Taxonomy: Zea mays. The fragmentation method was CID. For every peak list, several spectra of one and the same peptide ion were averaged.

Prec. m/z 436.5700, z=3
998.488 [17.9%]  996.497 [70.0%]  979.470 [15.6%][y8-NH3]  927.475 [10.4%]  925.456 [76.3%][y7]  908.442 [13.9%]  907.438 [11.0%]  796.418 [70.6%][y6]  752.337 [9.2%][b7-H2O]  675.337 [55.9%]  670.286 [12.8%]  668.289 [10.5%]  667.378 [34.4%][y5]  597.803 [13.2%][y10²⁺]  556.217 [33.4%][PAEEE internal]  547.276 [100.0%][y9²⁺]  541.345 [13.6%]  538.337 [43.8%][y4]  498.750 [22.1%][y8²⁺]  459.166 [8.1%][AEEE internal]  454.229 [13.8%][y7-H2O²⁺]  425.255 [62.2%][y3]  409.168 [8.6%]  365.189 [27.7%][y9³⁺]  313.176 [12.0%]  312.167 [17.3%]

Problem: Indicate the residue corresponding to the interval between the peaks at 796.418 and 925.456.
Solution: For a gap of 129.038, the match is glutamate (E), with residue mass 129.043.

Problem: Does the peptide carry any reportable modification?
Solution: No, none.

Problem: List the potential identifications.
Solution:
* LTPAEEELLHR - confident